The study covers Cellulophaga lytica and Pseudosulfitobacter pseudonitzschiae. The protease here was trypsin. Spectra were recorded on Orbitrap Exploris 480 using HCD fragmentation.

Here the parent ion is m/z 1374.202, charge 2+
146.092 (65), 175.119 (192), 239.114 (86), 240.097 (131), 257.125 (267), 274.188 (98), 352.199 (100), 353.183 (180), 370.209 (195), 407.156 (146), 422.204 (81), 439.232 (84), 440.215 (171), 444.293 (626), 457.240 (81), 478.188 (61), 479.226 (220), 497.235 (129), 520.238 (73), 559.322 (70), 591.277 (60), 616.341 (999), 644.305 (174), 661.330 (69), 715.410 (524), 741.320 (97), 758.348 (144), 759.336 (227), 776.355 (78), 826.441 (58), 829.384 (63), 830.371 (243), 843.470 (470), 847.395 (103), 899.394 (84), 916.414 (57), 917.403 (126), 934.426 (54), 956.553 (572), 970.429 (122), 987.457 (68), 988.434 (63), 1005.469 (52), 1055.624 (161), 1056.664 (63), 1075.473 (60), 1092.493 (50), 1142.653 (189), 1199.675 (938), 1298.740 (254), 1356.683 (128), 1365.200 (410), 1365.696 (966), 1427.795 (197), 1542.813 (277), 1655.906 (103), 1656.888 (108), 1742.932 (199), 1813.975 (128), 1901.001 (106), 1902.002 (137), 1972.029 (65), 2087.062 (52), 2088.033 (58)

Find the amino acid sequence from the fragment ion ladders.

The neutral mass calculated from the precursor m/z 1374.202 and charge 2+ is 2746.389 Da.

The y ladder begins at 19.018 (water plus a proton) and is read from the C-terminus:
y1 175.119: +156.101 = R
y2 274.188: +99.069 = V
y4 444.293: +170.105 = a gap (could be A + V, or G + L/I, in either order)
y5 559.322: +115.029 = D
y6 616.341: +57.019 = G
y7 715.410: +99.069 = V
y8 843.470: +128.060 = Q
y9 956.553: +113.083 = L/I
y10 1055.624: +99.071 = V
y11 1142.653: +87.029 = S
y12 1199.675: +57.022 = G
y13 1298.740: +99.065 = V
y14 1427.795: +129.055 = E
y15 1542.813: +115.018 = D
y16 1655.906: +113.093 = L/I
y17 1742.932: +87.026 = S
y18 1813.975: +71.043 = A
y19 1901.001: +87.026 = S
y20 1972.029: +71.028 = A
y21 2087.062: +115.033 = D
Remainder from the last y ion to MH+: 660.33 = residues left unassigned

The b-ion series, read from the N-terminus, with a start of 1.007 (one proton):
b2 257.125: +256.118 = a gap consistent with Q + Q
b3 370.209: +113.084 = L/I
b4 457.240: +87.031 = S
b6 661.330: +204.090 = a gap (could be F + G, in either order)
b7 776.355: +115.025 = D
b8 847.395: +71.040 = A
b9 934.426: +87.031 = S
b10 1005.469: +71.043 = A
b11 1092.493: +87.024 = S

Reading, N- to C-terminus: <gap 256.118>LS<gap 204.090>DASASLDEVGSVLQVGD<gap 170.105>VR (unresolved stretches are given as masses). Leu and Ile weigh the same, so both are written L.

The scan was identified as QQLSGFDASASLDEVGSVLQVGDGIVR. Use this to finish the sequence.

256.118 Da is QQ, whose residues add up to 256.117.
204.090 Da is GF, whose residues add up to 204.090.
170.105 Da is GI, whose residues add up to 170.106.
Whole peptide: calculated 2746.377 Da, measured 2746.389.

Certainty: 99%
Peaks accounted for: [(175.119, "y1"), (239.114, "b2-H2O"), (240.097, "b2-NH3"), (257.125, "b2"), (274.188, "y2"), (352.199, "b3-H2O"), (353.183, "b3-NH3"), (370.209, "b3"), (407.156, "int. SGFD"), (439.232, "b4-H2O"), (440.215, "b4-NH3"), (444.293, "y4"), (457.240, "b4"), (497.235, "b5-NH3"), (559.322, "y5"), (616.341, "y6"), (644.305, "b6-NH3"), (661.330, "b6"), (715.410, "y7"), (758.348, "b7-H2O"), (759.336, "b7-NH3"), (776.355, "b7"), (826.441, "y8-NH3"), (829.384, "b8-H2O"), (830.371, "b8-NH3"), (843.470, "y8"), (847.395, "b8"), (916.414, "b9-H2O"), (917.403, "b9-NH3"), (934.426, "b9"), (956.553, "y9"), (987.457, "b10-H2O"), (988.434, "b10-NH3"), (1005.469, "b10"), (1055.624, "y10"), (1075.473, "b11-NH3"), (1092.493, "b11"), (1142.653, "y11"), (1199.675, "y12"), (1298.740, "y13"), (1365.200, "precursor-H2O^2"), (1365.696, "precursor-NH3^2"), (1427.795, "y14"), (1542.813, "y15"), (1655.906, "y16"), (1742.932, "y17"), (1813.975, "y18"), (1901.001, "y19"), (1902.002, "y19+i"), (1972.029, "y20"), (2087.062, "y21")]